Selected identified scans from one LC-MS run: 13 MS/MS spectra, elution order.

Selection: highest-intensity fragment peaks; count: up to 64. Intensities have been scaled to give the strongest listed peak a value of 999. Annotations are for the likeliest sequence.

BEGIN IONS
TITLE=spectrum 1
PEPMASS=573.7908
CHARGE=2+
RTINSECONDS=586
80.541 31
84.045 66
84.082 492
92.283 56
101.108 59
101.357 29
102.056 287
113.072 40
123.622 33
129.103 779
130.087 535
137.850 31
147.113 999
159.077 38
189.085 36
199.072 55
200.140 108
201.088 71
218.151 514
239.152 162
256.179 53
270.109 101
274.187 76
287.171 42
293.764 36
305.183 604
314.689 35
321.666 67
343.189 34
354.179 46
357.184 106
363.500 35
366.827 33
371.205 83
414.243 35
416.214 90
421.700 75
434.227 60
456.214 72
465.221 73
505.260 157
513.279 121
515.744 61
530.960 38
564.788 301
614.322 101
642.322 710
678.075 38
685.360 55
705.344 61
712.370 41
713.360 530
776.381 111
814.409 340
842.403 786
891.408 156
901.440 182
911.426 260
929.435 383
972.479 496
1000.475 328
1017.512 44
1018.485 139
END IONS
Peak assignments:
147.113 y1
218.151 y2
305.183 y3
434.227 y4
505.260 y5
705.344 y7
776.381 y8
891.408 y9
256.179 b2
371.205 b3
513.279 b5
642.322 b6
321.666 b6++
713.360 b7
357.184 b7++
842.403 b8
929.435 b9
465.221 b9++
1000.475 b10
129.103 y1-H2O
130.087 y1-NH3
200.140 y2-H2O
287.171 y3-H2O
416.214 y4-H2O
515.744 y10-NH3++
239.152 b2-NH3
354.179 b3-NH3
911.426 b9-H2O
456.214 b9-H2O++
685.360 a7
814.409 a8
901.440 a9
972.479 a10
564.788 precursor-H2O++
159.077 int(SA)
201.088 int(AE)
84.045 imm E-H2O
84.082 imm K-NH3
101.108 imm K
102.056 imm E
Candidates:
#1 VRDAAEAESAK	0.99

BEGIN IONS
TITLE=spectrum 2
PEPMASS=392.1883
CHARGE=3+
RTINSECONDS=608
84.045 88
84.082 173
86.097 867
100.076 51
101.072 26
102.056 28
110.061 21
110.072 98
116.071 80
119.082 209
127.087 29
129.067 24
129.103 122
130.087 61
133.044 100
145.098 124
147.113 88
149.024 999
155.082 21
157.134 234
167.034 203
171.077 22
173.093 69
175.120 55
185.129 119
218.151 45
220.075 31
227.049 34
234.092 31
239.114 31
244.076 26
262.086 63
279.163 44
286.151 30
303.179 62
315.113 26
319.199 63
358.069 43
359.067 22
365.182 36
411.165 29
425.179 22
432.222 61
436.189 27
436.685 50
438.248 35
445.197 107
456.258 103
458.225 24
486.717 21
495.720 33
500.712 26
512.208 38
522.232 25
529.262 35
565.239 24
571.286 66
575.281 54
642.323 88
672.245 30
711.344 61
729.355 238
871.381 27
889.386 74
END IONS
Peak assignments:
147.113 y1
218.151 y2
319.199 y3
456.258 y4
571.286 y5
642.323 y6
729.355 y7
365.182 y7++
889.386 y8
445.197 y8++
495.720 y9++
185.129 b2
129.103 y1-H2O
130.087 y1-NH3
438.248 y4-H2O
711.344 y7-H2O
871.381 y8-H2O
436.189 y8-H2O++
436.685 y8-NH3++
486.717 y9-H2O++
522.232 y10-H2O++
157.134 a2
145.098 int(AT-CO)
155.082 int(AT-H2O)
173.093 int(AT)
234.092 int(TC(cam)-CO)
239.114 int(HT)
244.076 int(TC(cam)-H2O)
262.086 int(TC(cam))
411.165 int(SADH)
425.179 int(ADHT)
84.082 imm K-NH3
86.097 imm L/I
110.072 imm H
133.044 imm C(cam)
Candidates:
#1 LATC(cam)SADHTAK	0.99

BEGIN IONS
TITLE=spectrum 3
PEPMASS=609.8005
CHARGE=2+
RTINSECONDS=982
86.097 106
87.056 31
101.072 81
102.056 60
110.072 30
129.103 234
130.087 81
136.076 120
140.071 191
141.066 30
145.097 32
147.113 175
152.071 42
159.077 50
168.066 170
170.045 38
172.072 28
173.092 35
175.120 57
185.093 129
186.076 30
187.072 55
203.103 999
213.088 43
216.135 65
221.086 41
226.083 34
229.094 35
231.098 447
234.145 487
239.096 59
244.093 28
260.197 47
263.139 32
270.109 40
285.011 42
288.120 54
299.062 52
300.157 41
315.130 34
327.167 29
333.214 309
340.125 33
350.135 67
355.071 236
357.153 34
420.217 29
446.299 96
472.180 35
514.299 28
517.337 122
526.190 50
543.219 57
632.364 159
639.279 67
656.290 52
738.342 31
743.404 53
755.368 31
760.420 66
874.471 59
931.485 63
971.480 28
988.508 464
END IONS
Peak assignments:
147.113 y1
234.145 y2
333.214 y3
446.299 y4
517.337 y5
632.364 y6
760.420 y7
874.471 y8
931.485 y9
988.508 y10
231.098 b2
288.120 b3
129.103 y1-H2O
130.087 y1-NH3
216.135 y2-H2O
971.480 y10-NH3
213.088 b2-H2O
270.109 b3-H2O
203.103 a2
159.077 int(EG-CO)
172.072 int(GN)
187.072 int(EG)
229.094 int(GGN)
244.093 int(QD)
300.157 int(DAI)
315.130 int(QDA)
357.153 int(GGNQ)
86.097 imm L/I
87.056 imm N
101.072 imm Q
102.056 imm E
Candidates:
#1 TEGGNQDAIVSK	0.99

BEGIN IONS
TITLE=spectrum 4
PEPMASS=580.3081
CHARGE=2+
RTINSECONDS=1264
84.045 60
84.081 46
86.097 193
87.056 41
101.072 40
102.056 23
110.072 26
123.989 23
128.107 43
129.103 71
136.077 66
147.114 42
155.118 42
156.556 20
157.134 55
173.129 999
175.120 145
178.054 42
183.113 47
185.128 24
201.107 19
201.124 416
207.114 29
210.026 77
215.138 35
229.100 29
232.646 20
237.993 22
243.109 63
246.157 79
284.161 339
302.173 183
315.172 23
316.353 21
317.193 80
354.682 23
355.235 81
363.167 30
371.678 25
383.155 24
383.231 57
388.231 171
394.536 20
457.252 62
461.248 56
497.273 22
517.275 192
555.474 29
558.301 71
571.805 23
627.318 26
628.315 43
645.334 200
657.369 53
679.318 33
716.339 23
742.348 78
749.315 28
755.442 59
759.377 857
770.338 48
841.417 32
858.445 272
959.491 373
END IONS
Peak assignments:
175.120 y1
246.157 y2
317.193 y3
388.231 y4
517.275 y5
645.334 y6
759.377 y7
858.445 y8
959.491 y9
201.124 b2
302.173 b3
627.318 y6-H2O
742.348 y7-NH3
371.678 y7-NH3++
841.417 y8-NH3
183.113 b2-H2O
284.161 b3-H2O
383.231 b4-H2O
497.273 b5-H2O
173.129 a2
215.138 int(LT)
243.109 int(NQ)
84.045 imm E-H2O
86.097 imm L/I
87.056 imm N
101.072 imm Q
102.056 imm E
Candidates:
#1 SLTVNQEAAAR	0.99

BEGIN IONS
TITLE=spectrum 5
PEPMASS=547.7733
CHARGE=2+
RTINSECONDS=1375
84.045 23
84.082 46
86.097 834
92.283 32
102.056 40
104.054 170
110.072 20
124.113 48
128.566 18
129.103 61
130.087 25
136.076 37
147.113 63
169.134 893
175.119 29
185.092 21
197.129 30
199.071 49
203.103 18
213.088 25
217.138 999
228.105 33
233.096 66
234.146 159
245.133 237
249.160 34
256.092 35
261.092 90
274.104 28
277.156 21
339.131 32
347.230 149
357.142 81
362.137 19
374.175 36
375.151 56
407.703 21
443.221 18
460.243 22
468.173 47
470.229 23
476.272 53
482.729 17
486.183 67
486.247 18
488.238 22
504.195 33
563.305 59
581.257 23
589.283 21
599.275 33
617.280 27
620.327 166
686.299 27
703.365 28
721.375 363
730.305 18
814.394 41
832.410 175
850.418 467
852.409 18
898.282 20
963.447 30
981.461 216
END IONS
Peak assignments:
147.113 y1
234.146 y2
347.230 y3
476.272 y4
563.305 y5
620.327 y6
721.375 y7
850.418 y8
981.461 y9
245.133 b2
374.175 b3
129.103 y1-H2O
130.087 y1-NH3
703.365 y7-H2O
832.410 y8-H2O
963.447 y9-H2O
730.305 b7-H2O
217.138 a2
233.096 int(ME-CO)
256.092 int(GSE-H2O)
261.092 int(ME)
274.104 int(GSE)
362.137 int(MET)
375.151 int(ETGS)
84.045 imm E-H2O
84.082 imm K-NH3
86.097 imm L/I
102.056 imm E
104.054 imm M
Candidates:
#1 IMETGSELSK	0.99

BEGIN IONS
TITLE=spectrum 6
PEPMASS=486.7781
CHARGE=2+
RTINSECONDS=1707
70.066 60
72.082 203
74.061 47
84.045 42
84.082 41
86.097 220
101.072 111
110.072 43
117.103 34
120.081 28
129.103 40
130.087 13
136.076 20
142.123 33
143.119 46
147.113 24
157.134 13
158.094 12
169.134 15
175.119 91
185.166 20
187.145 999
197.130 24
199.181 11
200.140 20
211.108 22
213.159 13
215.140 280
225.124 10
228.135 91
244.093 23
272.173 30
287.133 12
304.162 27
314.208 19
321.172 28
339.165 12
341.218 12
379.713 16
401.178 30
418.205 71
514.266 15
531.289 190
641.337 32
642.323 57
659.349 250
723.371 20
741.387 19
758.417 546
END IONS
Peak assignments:
175.119 y1
304.162 y2
418.205 y3
531.289 y4
659.349 y5
758.417 y6
379.713 y6++
215.140 b2
314.208 b3
158.094 y1-NH3
287.133 y2-NH3
401.178 y3-NH3
514.266 y4-NH3
641.337 y5-H2O
642.323 y5-NH3
321.172 y5-H2O++
741.387 y6-NH3
197.130 b2-H2O
74.061 a1
187.145 a2
185.166 int(IV-CO)
200.140 int(VQ-CO)
213.159 int(IV)
228.135 int(VQ)
244.093 int(NE)
341.218 int(IVQ)
72.082 imm V
84.045 imm E-H2O
86.097 imm L/I
101.072 imm Q
Candidates:
#1 TIVQLNER	0.99

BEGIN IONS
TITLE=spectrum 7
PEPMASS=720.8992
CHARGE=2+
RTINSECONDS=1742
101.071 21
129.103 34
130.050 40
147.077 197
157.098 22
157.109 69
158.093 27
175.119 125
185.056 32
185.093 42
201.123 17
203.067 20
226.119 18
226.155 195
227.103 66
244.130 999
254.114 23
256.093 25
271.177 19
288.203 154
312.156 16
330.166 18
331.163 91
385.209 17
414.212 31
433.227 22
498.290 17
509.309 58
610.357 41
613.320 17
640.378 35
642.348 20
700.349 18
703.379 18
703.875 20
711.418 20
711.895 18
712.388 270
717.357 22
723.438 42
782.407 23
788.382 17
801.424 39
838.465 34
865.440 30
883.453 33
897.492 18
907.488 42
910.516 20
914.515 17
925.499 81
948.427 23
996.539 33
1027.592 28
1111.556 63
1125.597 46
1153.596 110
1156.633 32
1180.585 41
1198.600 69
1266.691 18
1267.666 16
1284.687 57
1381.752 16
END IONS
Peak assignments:
175.119 y1
288.203 y2
801.424 y7
914.515 y8
1027.592 y9
1156.633 y10
1284.687 y11
414.212 b3
640.378 b5
711.418 b6
910.516 b8
1153.596 b10
1266.691 b11
157.109 y1-H2O
158.093 y1-NH3
271.177 y2-NH3
897.492 y8-NH3
1267.666 y11-NH3
1125.597 a10
711.895 precursor-H2O++
712.388 precursor-NH3++
101.071 imm Q
Candidates:
#1 RQELIAQANEIR	0.99
Likely interfering peptide: DSAPKPSVTIDSPQ, 2+, precursor 721.36. Ions: y1 147.077, b2 203.067, y2 244.130, y3 331.163, b8 782.407, b9 883.453, b10 996.539, b12 1198.600

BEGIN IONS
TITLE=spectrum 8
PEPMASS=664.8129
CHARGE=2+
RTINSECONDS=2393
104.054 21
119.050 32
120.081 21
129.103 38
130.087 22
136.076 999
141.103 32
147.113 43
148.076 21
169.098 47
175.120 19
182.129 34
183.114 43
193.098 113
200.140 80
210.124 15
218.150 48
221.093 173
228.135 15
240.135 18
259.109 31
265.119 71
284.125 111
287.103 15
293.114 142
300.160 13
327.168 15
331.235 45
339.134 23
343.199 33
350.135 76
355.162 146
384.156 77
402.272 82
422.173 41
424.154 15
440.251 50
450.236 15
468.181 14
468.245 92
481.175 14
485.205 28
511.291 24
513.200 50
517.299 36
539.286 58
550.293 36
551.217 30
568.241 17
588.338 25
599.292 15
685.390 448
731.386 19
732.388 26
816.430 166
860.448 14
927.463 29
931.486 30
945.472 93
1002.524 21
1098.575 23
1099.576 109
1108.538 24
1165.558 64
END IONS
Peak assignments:
147.113 y1
218.150 y2
331.235 y3
402.272 y4
517.299 y5
588.338 y6
685.390 y7
343.199 y7++
816.430 y8
945.472 y9
1108.538 y10
1165.558 y11
221.093 b2
384.156 b3
513.200 b4
129.103 y1-H2O
130.087 y1-NH3
200.140 y2-H2O
927.463 y9-H2O
193.098 a2
485.205 a4
141.103 int(PA-CO)
169.098 int(PA)
265.119 int(YE-CO)
284.125 int(PAD)
293.114 int(YE)
350.135 int(GYE)
355.162 int(PADA)
424.154 int(YEM)
468.245 int(PADAL)
481.175 int(GYEM)
539.286 int(PADALA)
104.054 imm M
136.076 imm Y
Candidates:
#1 YGYEMPADALAK	0.99

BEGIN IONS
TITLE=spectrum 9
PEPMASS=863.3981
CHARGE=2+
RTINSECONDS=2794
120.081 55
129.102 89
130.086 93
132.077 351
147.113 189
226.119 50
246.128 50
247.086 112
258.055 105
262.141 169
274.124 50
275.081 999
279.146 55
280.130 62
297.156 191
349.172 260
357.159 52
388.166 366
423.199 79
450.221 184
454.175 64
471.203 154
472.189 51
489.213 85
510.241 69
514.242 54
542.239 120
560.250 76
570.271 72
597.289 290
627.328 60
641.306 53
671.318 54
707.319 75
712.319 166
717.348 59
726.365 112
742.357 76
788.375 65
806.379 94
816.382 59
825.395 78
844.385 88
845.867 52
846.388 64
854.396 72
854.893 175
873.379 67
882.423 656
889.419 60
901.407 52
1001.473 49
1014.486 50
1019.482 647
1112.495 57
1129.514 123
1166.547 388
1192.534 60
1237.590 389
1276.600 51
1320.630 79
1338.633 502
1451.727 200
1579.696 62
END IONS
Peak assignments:
147.113 y1
262.141 y2
349.172 y3
450.221 y4
597.289 y5
712.319 y6
825.395 y7
882.423 y8
1019.482 y9
510.241 y9++
1166.547 y10
1237.590 y11
1338.633 y12
1451.727 y13
726.365 y13++
806.379 y14++
275.081 b2
388.166 b3
489.213 b4
560.250 b5
707.319 b6
844.385 b7
901.407 b8
1014.486 b9
1129.514 b10
1579.696 b14
129.102 y1-H2O
130.086 y1-NH3
1001.473 y9-H2O
1320.630 y12-H2O
258.055 b2-NH3
471.203 b4-H2O
472.189 b4-NH3
542.239 b5-H2O
1112.495 b10-NH3
247.086 a2
816.382 a7
854.396 precursor-H2O++
854.893 precursor-NH3++
246.128 int(C(cam)L-CO)
274.124 int(C(cam)L)
423.199 int(HGLD)
120.081 imm F
Candidates:
#1 NC(cam)LTAFHGLDFTSDK	0.99

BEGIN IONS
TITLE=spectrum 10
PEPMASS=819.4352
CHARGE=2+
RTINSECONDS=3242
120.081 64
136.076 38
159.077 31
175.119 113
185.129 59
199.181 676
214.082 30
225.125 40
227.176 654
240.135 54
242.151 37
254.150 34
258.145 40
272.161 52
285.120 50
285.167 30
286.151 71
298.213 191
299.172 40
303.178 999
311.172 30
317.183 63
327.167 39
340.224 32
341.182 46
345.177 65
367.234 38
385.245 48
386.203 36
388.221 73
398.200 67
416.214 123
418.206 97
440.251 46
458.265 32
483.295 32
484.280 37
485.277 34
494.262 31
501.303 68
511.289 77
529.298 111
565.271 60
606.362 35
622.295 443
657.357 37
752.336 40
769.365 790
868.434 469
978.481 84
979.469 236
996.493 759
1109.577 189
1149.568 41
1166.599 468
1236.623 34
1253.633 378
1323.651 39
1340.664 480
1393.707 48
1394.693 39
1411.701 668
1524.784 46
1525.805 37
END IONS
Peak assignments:
175.119 y1
303.178 y2
418.206 y3
565.271 y4
622.295 y5
769.365 y6
868.434 y7
996.493 y8
1109.577 y9
1166.599 y10
1253.633 y11
1340.664 y12
1411.701 y13
1524.784 y14
227.176 b2
298.213 b3
385.245 b4
529.298 b6
285.167 y2-H2O
286.151 y2-NH3
752.336 y6-NH3
978.481 y8-H2O
979.469 y8-NH3
1149.568 y10-NH3
367.234 b4-H2O
511.289 b6-H2O
199.181 a2
501.303 a6
159.077 int(AS)
185.129 int(LA)
240.135 int(SGI-H2O)
242.151 int(IQ)
254.150 int(LAS-H2O)
258.145 int(SGI)
272.161 int(LAS)
299.172 int(GIQ)
345.177 int(SSGI)
386.203 int(SGIQ)
120.081 imm F
Candidates:
#1 ILASSGIQVFGFDQR	0.99

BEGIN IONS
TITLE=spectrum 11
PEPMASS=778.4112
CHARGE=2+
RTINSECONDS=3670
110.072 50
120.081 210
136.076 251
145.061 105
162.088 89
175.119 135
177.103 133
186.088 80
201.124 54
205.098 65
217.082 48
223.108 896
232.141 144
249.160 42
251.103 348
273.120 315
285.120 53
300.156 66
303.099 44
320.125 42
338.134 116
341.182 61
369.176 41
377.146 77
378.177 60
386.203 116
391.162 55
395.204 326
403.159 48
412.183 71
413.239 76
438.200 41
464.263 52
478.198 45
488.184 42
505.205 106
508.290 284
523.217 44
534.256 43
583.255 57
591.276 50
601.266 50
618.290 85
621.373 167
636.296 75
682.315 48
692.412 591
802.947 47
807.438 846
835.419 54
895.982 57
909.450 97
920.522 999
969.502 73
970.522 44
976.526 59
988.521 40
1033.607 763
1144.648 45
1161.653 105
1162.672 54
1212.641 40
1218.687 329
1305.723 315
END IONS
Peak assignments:
175.119 y1
232.141 y2
395.204 y3
508.290 y4
621.373 y5
692.412 y6
807.438 y7
920.522 y8
1033.607 y9
1218.687 y11
1305.723 y12
251.103 b2
338.134 b3
523.217 b5
636.296 b6
378.177 y3-NH3
1144.648 y10-NH3
320.125 b3-H2O
377.146 b4-H2O
505.205 b5-H2O
618.290 b6-H2O
223.108 a2
145.061 int(SG)
186.088 int(GQ)
273.120 int(SGQ)
300.156 int(IDA)
386.203 int(SGQL)
413.239 int(LIDA)
136.076 imm Y
Candidates:
#1 SYSGQLIDAIIYGR	0.99

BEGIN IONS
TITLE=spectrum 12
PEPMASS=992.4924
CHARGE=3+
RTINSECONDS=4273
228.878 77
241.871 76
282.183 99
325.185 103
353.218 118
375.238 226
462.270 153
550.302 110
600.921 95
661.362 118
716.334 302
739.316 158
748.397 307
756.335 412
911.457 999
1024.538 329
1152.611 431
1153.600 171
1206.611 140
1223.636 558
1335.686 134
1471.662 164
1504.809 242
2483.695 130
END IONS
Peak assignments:
375.238 y3
462.270 y4
661.362 y6
748.397 y7
911.457 y8
1024.538 y9
1152.611 y10
1223.636 y11
1504.809 y14
756.335 b7
1471.662 b14
1206.611 y11-NH3
739.316 b7-NH3
282.183 int(PAI)
325.185 int(PLN)
353.218 int(PAIA)
Candidates:
#1 ANMDPLNPMASTLDPAIAQIYSQASSIR	0.90

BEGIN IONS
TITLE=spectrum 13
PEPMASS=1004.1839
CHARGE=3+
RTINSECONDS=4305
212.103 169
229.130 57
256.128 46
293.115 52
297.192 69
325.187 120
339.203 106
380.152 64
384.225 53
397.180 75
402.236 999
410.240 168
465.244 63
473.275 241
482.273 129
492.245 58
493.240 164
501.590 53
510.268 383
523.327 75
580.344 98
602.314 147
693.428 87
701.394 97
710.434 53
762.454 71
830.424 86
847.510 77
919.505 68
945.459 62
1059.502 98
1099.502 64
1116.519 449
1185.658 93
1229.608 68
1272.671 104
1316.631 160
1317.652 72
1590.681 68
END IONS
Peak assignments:
402.236 y4
473.275 y5
602.314 y6
701.394 y7
830.424 y8
945.459 y9
1059.502 y10
1116.519 y11
1229.608 y12
1316.631 y13
397.180 b5
510.268 b6
919.505 b10
384.225 y4-H2O
1099.502 y11-NH3
380.152 b5-NH3
493.240 b6-NH3
1185.658 b13-NH3
1272.671 b14-NH3
482.273 a6
212.103 int(PN)
256.128 int(PGT)
293.115 int(YE)
325.187 int(PNI)
339.203 int(PIQ)
410.240 int(PIQA)
523.327 int(PIQAI)
580.344 int(PIQAIG)
Candidates:
#1 GGAPNIPIQAIGLSLYESLGNDEVEAPGTK	0.90

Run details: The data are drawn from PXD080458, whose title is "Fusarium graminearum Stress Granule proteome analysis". The sample derives from Fusarium graminearum. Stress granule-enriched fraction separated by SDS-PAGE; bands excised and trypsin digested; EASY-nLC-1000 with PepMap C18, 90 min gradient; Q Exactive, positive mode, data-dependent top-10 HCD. Sample details: extract: stress granule-enriched fraction. Protease for the digest: trypsin. The mass spectrometer was Q Exactive.